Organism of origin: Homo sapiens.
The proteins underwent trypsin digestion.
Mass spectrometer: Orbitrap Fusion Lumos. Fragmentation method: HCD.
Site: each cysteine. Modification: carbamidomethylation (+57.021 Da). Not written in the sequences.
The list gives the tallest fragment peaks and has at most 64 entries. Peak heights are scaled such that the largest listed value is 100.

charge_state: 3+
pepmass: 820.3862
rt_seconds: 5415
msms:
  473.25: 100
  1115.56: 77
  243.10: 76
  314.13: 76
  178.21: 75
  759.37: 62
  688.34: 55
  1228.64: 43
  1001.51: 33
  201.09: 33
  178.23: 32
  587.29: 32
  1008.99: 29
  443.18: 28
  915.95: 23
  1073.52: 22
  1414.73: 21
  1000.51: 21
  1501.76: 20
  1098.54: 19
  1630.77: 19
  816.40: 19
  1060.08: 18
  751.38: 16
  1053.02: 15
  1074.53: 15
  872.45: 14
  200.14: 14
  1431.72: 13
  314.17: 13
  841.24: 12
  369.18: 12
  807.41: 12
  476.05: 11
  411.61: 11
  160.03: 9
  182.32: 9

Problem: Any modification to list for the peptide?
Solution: Yes, the peptide bears acetylation on the N-terminus and a diglycine remnant of ubiquitin on K14.

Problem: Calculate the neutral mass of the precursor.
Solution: Neutral mass: 2458.137 Da; formula: (m/z − 1.00728) × 3.

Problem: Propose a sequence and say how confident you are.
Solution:
1) [+42.0106]-AEAEGESLESWLNK[+114.0429]ATNPSNR [very strong]

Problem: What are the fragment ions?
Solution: 473.25: y4; 587.29: y5; 688.34: y6; 759.37: y7; 1001.51: y8; 1115.56: y9; 1228.64: y10; 1414.73: y11; 1501.76: y12; 751.38: y12++; 872.45: y14++; 915.95: y15++; 1008.99: y17++; 1073.52: y18++; 243.10: b2; 314.13: b3; 443.18: b4; 1098.54: y9-NH3; 201.09: EA internal